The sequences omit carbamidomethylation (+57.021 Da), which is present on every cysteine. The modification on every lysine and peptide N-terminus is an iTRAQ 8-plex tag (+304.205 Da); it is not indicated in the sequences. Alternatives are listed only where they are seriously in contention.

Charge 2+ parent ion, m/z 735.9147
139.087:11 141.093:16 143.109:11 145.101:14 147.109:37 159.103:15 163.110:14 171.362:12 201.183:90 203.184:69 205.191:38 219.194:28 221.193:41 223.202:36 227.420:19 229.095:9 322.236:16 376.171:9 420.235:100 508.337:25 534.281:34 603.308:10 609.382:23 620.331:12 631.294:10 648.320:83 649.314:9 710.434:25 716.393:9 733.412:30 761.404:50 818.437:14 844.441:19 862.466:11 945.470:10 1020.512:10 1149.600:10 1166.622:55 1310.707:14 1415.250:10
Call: DNNLTTGK
Confidence in the match: 0.50
Competing matches: DNNITTGK (prob. 0.50)
These differ only by I and L, which have the same mass.
Marked peaks (top candidate): {"420.235": "b1", "508.337": "y2", "534.281": "b2", "609.382": "y3", "620.331": "a3", "631.294": "b3-NH3", "648.320": "b3", "710.434": "y4", "733.412": "a4", "761.404": "b4", "844.441": "b5-H2O", "1020.512": "b7"}

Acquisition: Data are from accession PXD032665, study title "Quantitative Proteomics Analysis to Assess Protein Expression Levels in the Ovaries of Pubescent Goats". Organism of origin: Capra hircus. Experimental condition: strain: Anhui white goat; material: ovary; itraq mix: prepubertal and pubertal ovaries. Proteins were subjected to digestion with trypsin. Instrument = Q Exactive HF.